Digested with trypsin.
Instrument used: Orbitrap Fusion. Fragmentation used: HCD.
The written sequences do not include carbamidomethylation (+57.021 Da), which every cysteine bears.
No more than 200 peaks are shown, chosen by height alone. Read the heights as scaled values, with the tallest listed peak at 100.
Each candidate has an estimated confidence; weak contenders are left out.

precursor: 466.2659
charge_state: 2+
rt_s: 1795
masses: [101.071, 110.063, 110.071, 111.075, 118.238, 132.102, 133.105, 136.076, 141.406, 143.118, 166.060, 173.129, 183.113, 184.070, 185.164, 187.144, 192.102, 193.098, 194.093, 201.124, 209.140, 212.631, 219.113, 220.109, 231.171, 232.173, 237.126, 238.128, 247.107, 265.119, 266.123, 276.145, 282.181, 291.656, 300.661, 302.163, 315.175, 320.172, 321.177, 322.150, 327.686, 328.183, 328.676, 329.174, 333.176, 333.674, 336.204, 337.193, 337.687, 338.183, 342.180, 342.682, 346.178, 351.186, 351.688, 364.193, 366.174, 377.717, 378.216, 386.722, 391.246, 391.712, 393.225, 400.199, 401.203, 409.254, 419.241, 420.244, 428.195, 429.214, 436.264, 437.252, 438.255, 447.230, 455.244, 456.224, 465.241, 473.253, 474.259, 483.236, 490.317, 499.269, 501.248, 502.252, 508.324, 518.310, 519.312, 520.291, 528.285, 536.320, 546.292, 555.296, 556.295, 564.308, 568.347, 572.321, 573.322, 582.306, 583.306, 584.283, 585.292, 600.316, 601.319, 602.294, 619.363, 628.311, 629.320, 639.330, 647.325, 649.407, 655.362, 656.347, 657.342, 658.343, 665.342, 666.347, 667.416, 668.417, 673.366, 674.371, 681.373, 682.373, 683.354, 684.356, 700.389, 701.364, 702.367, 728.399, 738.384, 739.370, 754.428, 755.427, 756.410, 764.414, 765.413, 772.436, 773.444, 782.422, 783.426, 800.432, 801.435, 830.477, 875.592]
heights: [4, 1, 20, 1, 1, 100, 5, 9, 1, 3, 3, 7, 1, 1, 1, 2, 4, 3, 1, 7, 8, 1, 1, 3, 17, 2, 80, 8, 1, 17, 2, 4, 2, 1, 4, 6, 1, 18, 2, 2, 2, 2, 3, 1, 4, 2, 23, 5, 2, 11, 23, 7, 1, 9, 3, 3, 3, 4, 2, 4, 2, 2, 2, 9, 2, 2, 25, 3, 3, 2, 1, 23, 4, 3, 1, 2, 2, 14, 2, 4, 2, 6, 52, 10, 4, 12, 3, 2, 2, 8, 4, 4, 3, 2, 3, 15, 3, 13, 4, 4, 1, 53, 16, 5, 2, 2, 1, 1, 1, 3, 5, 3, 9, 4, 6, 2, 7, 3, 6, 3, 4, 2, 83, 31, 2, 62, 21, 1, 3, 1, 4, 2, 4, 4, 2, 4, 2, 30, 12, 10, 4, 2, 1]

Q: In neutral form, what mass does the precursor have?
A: By the relation M = (m/z − 1.00728) × 2, M is 930.517 Da.

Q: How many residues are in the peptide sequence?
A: Length: 8 residues.

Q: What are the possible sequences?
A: TYVHVTVL
How sure: 0.99
Other possibilities: none

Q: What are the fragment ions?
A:
y1	132.102
b6-H2O	683.354
a2	237.126
b6	701.364
b5	600.316
b4	501.248
b6-H2O 13C	684.356
b7-H2O	782.422
internal-VHV	336.204
internal-VHVT	437.252
b6-H2O(2+)	342.180
b6 13C	702.367
immonium H	110.071
internal-HVT-H2O	320.172
y2	231.171
b2	265.119
b5 13C	601.319
a5	572.321
a4	473.253
b5-H2O	582.306
b7-H2O 13C	783.426
internal-HVT	338.183
b7	800.432
b4 13C	502.252
immonium Y	136.076
b6(2+)	351.186
internal-YVH	400.199
a2 13C	238.128
b6-H2O(2+) 13C	342.682
internal-VT-CO	173.129
y6	667.416
internal-VT	201.124
internal-YVHV	499.269
a6	673.366
y1 13C	133.105
b7 13C	801.435
a7	772.436
b5(2+)	300.661
internal-VHVT 13C	438.255
b4-H2O	483.236
b5-H2O 13C	583.306
y5	568.347
b6(2+) 13C	351.688
a5 13C	573.322
y6 13C	668.417
a6 13C	674.371
y6-H2O	649.407
a7 13C	773.444
b2 13C	266.123
a4 13C	474.259
internal-YVH 13C	401.203
y2 13C	232.173
b7-H2O(2+)	391.712
internal-HVT-H2O 13C	321.177
y7	830.477
b5-H2O(2+)	291.656
internal-VT-H2O	183.113
b2-H2O	247.107
b3-H2O	346.178
immonium H 13C	111.075

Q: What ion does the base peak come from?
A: Peak m/z 132.102 -> y1: the last residue (L), charge 1+.

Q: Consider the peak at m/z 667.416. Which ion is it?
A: The peak at m/z 667.416 is y6: the last 6 residues (VHVTVL), charge 1+.

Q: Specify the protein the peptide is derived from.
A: Uncharacterized protein (FEAC_24950, A0A0D8FU75), residues 90 to 97.

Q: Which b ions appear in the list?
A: b2, b4, b5, b6 and b7.